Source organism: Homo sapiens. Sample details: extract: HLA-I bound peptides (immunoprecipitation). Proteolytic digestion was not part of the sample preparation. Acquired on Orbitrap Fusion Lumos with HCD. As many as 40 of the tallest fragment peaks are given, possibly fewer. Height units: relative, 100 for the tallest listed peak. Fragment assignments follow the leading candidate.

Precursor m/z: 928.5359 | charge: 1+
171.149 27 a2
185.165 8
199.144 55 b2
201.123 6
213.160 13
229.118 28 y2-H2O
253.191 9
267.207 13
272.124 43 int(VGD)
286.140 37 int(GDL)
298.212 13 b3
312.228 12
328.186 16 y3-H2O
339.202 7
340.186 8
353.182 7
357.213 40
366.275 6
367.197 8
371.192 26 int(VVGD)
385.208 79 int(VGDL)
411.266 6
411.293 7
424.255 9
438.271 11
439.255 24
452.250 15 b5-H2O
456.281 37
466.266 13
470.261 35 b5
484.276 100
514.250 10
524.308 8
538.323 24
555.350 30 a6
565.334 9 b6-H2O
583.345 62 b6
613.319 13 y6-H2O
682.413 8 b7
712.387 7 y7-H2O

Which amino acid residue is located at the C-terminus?
Valine, V.

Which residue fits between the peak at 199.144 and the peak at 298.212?
The step is 99.068; valine (V) has residue mass 99.068 and matches it.

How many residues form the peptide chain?
The peptide has 9 residues.

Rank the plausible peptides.
VVVGDLVEV [very strong]

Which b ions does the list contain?
b2, b3, b5, b6 and b7.

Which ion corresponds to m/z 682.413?
The peak at m/z 682.413 is the ion b7, which here means the first 7 residues (VVVGDLV), charge 1+.

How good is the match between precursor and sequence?
Referenced to the computed m/z of 928.5350, the error is +1.0 ppm.

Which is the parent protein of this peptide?
Sodium/potassium-transporting ATPase subunit alpha-1 (ATP1A1, P05023), residues 185 to 193 (other genes whose proteins hold it: 1).